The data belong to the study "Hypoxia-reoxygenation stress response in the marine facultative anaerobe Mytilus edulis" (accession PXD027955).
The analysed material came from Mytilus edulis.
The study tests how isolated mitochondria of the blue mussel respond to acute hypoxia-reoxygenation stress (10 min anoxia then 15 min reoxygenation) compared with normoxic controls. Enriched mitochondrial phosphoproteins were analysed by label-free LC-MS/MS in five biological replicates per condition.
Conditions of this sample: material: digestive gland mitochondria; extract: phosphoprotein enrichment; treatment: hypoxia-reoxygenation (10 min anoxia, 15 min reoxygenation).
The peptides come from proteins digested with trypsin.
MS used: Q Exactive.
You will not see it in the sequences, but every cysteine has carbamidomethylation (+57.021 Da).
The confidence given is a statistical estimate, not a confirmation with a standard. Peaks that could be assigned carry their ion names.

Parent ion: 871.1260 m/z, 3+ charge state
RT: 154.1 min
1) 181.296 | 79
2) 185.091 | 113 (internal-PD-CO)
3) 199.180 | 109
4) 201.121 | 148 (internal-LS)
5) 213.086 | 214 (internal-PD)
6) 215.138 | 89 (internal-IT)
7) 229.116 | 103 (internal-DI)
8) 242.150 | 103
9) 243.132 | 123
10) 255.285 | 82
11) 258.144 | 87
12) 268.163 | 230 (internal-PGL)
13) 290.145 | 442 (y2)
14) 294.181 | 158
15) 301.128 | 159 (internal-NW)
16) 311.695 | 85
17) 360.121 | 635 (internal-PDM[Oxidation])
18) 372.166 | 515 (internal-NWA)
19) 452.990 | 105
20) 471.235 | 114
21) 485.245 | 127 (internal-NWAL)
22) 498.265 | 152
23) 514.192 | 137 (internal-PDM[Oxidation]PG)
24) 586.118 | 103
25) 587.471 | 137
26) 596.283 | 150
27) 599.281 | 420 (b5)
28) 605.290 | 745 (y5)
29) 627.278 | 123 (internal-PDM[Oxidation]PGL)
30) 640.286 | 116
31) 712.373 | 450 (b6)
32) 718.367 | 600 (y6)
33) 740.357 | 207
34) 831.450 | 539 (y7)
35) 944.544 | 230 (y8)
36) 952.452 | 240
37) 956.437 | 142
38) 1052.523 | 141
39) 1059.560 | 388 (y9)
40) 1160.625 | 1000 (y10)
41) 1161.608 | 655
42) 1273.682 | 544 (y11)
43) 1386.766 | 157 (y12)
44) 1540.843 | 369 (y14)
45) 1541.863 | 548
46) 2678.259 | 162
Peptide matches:
  VQNWALPDM[Oxidation]PGLITDILLSLDDR: probable, 90%
Precursor mass error: +7.6 ppm; Explained intensity: 69%; Source protein: SELENBP1 (MEDL_16819, A0A8S3R0G6); Residues: 303-325; Protein's organism: Mytilus edulis